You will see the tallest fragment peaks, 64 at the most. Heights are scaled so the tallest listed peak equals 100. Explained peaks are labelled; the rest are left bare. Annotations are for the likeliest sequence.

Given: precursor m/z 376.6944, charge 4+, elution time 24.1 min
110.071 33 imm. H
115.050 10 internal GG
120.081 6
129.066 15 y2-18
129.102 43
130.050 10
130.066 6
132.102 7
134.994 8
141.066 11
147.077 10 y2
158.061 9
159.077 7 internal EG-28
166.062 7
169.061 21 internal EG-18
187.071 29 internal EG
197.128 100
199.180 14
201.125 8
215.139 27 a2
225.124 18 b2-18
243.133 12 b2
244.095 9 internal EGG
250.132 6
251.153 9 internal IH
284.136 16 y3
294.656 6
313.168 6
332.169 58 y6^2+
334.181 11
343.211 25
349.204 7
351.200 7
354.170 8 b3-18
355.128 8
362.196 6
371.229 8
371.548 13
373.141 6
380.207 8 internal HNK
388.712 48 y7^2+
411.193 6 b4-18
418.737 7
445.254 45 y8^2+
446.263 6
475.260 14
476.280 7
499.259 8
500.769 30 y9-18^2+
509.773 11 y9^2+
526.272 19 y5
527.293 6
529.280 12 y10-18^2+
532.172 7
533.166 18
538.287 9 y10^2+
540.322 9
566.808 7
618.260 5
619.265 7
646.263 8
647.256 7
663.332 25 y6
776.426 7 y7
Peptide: EIEGGEIIHNKHAG, almost certain
Modified residues: none | Monoisotopic mass: 1502.7478 Da | Intensity explained: 52% | Backbone bonds with an ion: 9 of 13 | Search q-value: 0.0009 | Precursor neutral mass: 1502.748 Da

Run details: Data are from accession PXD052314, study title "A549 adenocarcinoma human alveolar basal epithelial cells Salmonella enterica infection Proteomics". Organisms in this study: Escherichia coli and Homo sapiens. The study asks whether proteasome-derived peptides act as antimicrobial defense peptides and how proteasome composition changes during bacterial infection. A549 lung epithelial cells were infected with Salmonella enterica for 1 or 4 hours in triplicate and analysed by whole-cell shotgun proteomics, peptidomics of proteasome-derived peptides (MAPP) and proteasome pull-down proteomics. Experimental condition: strain: A549; material: cells. The peptides under study were measured in the absence of a protease digestion step. Acquired on Orbitrap Exploris 480 with HCD.